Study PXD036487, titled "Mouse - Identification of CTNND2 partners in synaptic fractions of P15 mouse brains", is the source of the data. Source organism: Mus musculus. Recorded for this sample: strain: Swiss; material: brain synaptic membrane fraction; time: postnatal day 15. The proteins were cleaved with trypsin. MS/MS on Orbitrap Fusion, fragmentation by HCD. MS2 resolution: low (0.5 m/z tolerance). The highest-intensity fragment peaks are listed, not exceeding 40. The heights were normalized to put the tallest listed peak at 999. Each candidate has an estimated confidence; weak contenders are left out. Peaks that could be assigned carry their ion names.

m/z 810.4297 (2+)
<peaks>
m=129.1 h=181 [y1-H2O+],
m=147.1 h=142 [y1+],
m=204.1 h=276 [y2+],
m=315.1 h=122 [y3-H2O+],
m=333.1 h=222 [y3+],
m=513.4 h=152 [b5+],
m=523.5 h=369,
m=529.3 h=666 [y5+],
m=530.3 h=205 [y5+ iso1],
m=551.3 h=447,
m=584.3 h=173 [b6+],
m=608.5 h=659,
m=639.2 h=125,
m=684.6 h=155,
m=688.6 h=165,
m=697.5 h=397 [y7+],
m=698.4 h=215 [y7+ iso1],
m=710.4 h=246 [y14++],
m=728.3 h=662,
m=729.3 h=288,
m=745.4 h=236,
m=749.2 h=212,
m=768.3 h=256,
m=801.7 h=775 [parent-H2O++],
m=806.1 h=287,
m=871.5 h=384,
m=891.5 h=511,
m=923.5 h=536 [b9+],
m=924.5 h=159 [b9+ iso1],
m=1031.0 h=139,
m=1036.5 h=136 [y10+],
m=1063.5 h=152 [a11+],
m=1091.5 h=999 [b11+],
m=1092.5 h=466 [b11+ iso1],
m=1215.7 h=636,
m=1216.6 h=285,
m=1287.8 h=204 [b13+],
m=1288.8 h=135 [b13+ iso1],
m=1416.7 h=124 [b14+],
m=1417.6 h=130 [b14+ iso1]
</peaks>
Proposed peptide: AEGVRAPNQPAPVEGK (almost certain)
Molecular formula: C69H114N22O23
Monoisotopic mass: 1618.8427 Da
Precursor error: +1.3 ppm
Intensity explained: 54%
Organism: Mus musculus
Stretches of unproven order: A1-E2, G3-R5, P7-Q9, P10-A11, P12-V13